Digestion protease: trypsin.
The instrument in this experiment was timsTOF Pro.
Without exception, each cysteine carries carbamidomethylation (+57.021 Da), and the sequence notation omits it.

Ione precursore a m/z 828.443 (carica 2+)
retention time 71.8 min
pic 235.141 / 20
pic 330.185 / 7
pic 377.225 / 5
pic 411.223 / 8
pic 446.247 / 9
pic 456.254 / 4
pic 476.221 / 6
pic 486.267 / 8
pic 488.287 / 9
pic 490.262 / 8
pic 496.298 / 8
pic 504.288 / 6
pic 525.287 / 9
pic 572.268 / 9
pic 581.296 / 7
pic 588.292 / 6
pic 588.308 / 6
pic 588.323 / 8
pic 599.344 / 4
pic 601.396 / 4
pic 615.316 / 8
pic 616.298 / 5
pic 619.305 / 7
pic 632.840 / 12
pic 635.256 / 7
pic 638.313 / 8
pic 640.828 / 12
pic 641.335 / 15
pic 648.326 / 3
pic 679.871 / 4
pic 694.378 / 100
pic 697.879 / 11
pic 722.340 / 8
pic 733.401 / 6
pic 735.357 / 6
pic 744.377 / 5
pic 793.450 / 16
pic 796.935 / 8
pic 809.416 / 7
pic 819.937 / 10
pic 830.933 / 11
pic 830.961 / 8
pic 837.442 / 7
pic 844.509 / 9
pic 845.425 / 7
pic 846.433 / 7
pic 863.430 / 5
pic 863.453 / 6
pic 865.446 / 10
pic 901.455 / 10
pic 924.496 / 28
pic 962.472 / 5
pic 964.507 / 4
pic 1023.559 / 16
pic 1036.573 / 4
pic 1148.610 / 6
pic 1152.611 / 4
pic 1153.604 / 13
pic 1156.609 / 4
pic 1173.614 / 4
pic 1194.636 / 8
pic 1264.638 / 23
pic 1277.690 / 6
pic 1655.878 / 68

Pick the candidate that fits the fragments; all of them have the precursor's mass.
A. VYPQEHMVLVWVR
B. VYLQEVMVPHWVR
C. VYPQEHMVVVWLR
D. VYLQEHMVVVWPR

B

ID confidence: almost certain
Assignments:
- a2, 235.14
- int VMV, 330.19
- b4-H2O, 486.27
- b4, 504.29
- b5-H2O, 615.32
- b5-NH3, 616.30
- y10++, 640.83
- y10++ isotope, 641.34
- y5, 694.38
- y6, 793.45
- precursor-NH3++, 819.94
- b7-H2O, 845.43
- b7-H2O isotope, 846.43
- b7, 863.43
- y7, 924.50
- y8, 1023.56
- y9, 1152.61
- precursor, 1655.88